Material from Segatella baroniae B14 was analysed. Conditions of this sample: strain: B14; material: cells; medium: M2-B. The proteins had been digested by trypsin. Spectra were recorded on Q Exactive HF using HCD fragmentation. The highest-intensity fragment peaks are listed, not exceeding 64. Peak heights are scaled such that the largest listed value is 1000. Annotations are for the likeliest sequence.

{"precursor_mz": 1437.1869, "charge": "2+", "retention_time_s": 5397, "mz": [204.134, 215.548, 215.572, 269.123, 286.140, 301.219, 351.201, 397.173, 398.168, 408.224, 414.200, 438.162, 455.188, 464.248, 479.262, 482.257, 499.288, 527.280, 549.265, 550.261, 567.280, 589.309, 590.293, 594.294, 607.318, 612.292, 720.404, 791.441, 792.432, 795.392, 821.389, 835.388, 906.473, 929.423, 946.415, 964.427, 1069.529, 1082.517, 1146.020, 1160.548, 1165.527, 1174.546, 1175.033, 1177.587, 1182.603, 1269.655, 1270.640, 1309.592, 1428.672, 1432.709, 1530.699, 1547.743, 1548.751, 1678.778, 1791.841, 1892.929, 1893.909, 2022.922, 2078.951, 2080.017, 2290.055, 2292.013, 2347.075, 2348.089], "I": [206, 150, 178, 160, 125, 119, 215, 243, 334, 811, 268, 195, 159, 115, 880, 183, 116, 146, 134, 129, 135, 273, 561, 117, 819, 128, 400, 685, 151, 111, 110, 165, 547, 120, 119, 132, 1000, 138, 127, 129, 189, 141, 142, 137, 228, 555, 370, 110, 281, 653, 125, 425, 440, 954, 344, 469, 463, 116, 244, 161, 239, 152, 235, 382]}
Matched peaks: {"204.134": "y2 +GK", "351.201": "y3 +F", "408.224": "y4 +G", "479.262": "y5 +A", "607.318": "y6 +Q", "720.404": "y7 +I", "791.441": "y8 +A", "906.473": "y9 +D", "1069.529": "y10 +Y", "1182.603": "y11 +I", "1269.655": "y12 +S", "1432.709": "y13 +Y", "1547.743": "y14 +D", "1678.778": "y15 +M", "1791.841": "y16 +I", "1892.929": "y17 +T", "2078.951": "y19 +GE", "2290.055": "y21 +PN", "2347.075": "y22 +G", "414.200": "b4", "527.280": "b5 +L", "795.392": "b8 +GPN", "1082.517": "b11 +GET", "590.293": "y6-17", "1530.699": "y14-17", "1165.527": "y22-17^2", "397.173": "b4-17", "567.280": "b6-17", "835.388": "b9-17", "964.427": "b10-17", "1177.587": "b12-18", "1309.592": "b13-17", "499.288": "a5", "1428.672": "prec-17^2", "269.123": "internal-GPN", "286.140": "internal-LDG", "398.168": "internal-PNGE", "1548.751": "y14+i", "2348.089": "y22+i"}
Match: QLDGLGPNGETIMDYSIYDAIQAGFGK (99%)
Molecular formula: C127H193N31O43S
Monoisotopic mass: 2872.3589 Da
Precursor error: +0.1 ppm
Share of listed intensity explained: 77%
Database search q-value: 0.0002
Organism: Segatella baroniae
Neutral mass: 2872.359 Da